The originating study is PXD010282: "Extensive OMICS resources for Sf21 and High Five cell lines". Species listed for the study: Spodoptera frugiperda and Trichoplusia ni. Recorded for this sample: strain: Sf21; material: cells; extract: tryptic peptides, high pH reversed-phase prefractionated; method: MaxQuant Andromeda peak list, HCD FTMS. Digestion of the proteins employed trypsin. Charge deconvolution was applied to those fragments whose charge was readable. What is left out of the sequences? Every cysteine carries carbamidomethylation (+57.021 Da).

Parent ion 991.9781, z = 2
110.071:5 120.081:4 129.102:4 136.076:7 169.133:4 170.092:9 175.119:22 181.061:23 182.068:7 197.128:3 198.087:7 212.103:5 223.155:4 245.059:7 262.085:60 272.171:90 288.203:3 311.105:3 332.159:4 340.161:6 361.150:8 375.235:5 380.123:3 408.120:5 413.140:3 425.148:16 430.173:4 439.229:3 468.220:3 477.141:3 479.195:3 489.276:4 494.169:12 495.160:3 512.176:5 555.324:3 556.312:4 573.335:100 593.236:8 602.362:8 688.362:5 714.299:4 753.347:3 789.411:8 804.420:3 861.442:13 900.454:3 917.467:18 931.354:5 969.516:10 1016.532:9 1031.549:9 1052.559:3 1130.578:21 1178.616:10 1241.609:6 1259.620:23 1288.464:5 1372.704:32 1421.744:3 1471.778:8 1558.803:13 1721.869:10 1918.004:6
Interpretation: NM[Oxidation]YSVLENVQTDPTSLR, 99%
Elemental formula: C83H135N23O31S; Mass error: +0.1 ppm; Share of listed intensity explained: 62%; Backbone bonds with an ion: 14 of 16; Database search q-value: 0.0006; Precursor neutral mass: 1981.942 Da; Residues whose order the peaks leave open: N1-M2, P13-T14
Fragment annotation:
- imm Y, 136.076
- y1, 175.119
- b2-CH4SO, 198.087
- b2-NH3, 245.059
- b2, 262.085
- y2, 288.203
- M[Oxidation]Y internal, 311.105
- b3-CH4SO, 361.150
- y3, 375.235
- b3-NH3, 408.120
- b3, 425.148
- b4-H2O, 494.169
- b4, 512.176
- y5-H2O, 555.324
- y5-NH3, 556.312
- y5, 573.335
- b5-H2O, 593.236
- y6, 688.362
- y7, 789.411
- y15(2+), 861.442
- y8, 917.467
- y9, 1016.532
- y10, 1130.578
- y11-H2O, 1241.609
- y11, 1259.620
- y12, 1372.704
- y13, 1471.778
- y14, 1558.803
- y15, 1721.869